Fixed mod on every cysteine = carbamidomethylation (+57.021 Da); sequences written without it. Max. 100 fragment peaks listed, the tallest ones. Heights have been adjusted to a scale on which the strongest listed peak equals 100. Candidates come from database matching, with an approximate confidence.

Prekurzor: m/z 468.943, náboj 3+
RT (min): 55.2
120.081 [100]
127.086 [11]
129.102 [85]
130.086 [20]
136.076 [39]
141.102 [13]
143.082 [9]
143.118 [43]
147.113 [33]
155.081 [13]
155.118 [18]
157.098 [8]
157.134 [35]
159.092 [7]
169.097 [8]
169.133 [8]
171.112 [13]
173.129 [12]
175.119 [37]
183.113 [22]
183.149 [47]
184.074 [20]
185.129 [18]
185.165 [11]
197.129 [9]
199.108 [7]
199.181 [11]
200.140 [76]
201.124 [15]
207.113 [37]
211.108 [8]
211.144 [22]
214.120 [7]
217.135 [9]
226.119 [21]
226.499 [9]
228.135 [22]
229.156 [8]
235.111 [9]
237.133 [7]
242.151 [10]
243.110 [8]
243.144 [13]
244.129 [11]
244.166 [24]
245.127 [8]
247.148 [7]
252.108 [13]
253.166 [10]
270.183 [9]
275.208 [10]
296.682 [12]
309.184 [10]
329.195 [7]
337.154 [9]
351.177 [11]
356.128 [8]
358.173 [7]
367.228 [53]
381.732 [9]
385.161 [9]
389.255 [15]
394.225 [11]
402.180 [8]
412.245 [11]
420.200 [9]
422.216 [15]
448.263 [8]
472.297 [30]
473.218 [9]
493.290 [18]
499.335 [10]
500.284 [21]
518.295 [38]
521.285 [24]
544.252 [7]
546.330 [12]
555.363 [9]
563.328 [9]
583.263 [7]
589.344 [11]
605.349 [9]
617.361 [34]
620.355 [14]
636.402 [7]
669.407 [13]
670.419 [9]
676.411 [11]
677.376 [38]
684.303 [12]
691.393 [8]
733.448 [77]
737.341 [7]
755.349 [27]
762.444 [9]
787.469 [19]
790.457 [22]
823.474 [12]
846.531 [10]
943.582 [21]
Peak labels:
147.113 y1
244.166 y2
499.335 y4
733.448 y6
367.228 y6++
846.531 y7
943.582 y8
472.297 y8++
589.344 y10++
228.135 b2
129.102 y1-H2O
130.086 y1-NH3
211.108 b2-NH3
200.140 a2
120.081 F immonium
Best candidate: NLSFPLPHRVPK
Match confidence: secure, 99%
Mods: none
Formula: C66H105N19O15
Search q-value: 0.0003
Order not fixed by the main ion series: N1-L2, S3-F4, P7-H8, R9-V10

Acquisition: Sample from Sporothrix sp. The proteins had been digested by trypsin. Instrument: Orbitrap Exploris 480; fragmentation: HCD.